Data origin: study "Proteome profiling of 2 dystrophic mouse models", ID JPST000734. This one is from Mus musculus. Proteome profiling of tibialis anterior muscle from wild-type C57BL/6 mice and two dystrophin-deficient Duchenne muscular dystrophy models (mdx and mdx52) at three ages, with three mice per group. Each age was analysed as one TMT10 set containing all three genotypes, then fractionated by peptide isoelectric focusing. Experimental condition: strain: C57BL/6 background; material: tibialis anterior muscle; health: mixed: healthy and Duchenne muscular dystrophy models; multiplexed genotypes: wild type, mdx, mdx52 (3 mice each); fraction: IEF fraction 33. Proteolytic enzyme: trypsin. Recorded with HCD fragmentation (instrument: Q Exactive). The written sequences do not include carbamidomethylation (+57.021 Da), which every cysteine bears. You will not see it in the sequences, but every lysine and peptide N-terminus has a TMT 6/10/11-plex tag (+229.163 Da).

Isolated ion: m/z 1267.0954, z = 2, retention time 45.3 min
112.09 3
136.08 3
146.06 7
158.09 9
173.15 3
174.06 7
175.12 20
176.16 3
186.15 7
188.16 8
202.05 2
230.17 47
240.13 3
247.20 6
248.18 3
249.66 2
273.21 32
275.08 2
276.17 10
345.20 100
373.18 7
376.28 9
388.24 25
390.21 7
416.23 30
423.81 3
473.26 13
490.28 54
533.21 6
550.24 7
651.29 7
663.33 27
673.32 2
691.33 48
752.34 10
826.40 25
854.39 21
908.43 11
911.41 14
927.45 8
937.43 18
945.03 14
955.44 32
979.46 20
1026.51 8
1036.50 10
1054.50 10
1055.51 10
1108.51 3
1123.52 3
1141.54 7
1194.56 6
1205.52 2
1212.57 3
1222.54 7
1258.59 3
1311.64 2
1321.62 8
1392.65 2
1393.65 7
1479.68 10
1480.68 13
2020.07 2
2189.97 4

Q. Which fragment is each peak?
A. y1 +R = 175.12, y2 +T = 276.17, y3 +N = 390.21, y4 +C = 550.24, y5 +T = 651.29, y6 +T = 752.34, y8 +GV = 908.43, y9 +A = 979.46, y10 +E = 1108.51, y11 +N = 1222.54, y12 +V = 1321.62, y13 +A = 1392.65, y14 +S = 1479.68, b1 +D = 345.20, b2 +A = 416.23, b3 +G = 473.26, b4 +W(diox) = 691.33, b5 +Y = 854.39, b6 +T = 955.44, b7 +V = 1054.50, b8 +S = 1141.54, b9 +A = 1212.57, b10 +V = 1311.64, y1-NH3 = 158.09, y3-NH3 = 373.18, y4-NH3 = 533.21, y11-NH3 = 1205.52, b4-H2O = 673.32, b6-H2O = 937.43, b7-H2O = 1036.50, b8-H2O = 1123.52, b9-H2O = 1194.56, a2 = 388.24, a4 = 663.33, a5 = 826.40, a6 = 927.45, a7 = 1026.51, parent-NH3^2 = 1258.59, internal CN = 275.08, immonium R-NH3 = 112.09, immonium Y = 136.08, whole tag = 230.17, b7+i = 1055.51, y14+i = 1480.68

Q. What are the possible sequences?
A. DAGW(diox)YTVSAVNEAGVTTCNTR, probability 0.90

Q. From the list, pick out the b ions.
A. b1, b2, b3, b4, b5, b6, b7, b8, b9 and b10.

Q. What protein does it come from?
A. Myotilin (Myot, Q9JIF9), residues 415 to 435.

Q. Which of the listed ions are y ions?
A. y1, y2, y3, y4, y5, y6, y8, y9, y10, y11, y12, y13 and y14.